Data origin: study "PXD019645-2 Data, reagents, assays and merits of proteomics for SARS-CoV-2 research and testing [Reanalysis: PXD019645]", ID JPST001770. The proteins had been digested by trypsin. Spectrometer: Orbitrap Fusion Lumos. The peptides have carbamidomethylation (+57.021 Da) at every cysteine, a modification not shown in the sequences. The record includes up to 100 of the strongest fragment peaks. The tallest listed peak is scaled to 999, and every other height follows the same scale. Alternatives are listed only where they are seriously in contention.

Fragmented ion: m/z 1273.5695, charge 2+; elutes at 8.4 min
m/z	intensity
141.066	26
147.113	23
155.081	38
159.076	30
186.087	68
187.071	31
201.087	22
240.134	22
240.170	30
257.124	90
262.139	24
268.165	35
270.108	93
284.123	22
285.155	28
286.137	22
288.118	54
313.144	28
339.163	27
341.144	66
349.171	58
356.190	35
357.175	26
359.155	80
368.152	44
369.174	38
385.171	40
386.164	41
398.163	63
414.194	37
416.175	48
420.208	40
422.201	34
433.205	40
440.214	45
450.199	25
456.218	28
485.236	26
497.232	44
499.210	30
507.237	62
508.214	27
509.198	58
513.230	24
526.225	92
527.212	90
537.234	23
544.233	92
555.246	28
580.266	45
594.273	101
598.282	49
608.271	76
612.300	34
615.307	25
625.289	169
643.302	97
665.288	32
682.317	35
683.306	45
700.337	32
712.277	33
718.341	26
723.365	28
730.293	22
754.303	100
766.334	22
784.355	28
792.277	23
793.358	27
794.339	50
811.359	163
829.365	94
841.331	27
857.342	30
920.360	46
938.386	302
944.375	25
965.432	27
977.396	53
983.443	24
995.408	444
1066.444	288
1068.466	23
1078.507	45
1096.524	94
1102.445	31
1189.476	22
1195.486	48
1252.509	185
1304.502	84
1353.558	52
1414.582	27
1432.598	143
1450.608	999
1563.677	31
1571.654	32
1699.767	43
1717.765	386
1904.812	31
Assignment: GTEAGQVGEPGIPTGEAGPSCSSASDK 0.99
Mods: only the fixed ones | Calculated mass: 2545.1238 Da | Precursor error: +0.2 ppm | Bonds covered: 23 of 26 | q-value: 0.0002 | Order taken from the database: G1-T2, G8-E9, P10-G11
Identified fragments:
b2-H2O	141.066
y1	147.113
internal PG	155.081
b2	159.076
internal GQ	186.087
internal GE	187.071
internal EA	201.087
internal AGQ	257.124
y2	262.139
internal PGI	268.165
b3-H2O	270.108
internal GEP	284.123
internal GQV	285.155
internal VGE	286.137
b3	288.118
b4-H2O	341.144
y3	349.171
internal AGQV	356.190
b4	359.155
internal PTGE	385.171
internal EAGQ	386.164
b5-H2O	398.163
internal QVGE	414.194
b5	416.175
y4	420.208
y5	507.237
internal PTGEAG	513.230
b6-H2O	526.225
b6-NH3	527.212
b6	544.233
y6	594.273
a7	615.307
b7-H2O	625.289
b7	643.302
b8-H2O	682.317
y7	754.303
b9-H2O	811.359
b9	829.365
y8	841.331
y9	938.386
b11-H2O	965.432
y10-H2O	977.396
b11	983.443
y10	995.408
y11	1066.444
b12-H2O	1078.507
b12	1096.524
y12	1195.486
y13	1252.509
y14	1353.558
y15-H2O	1432.598
y15	1450.608
y18-H2O	1699.767
y18	1717.765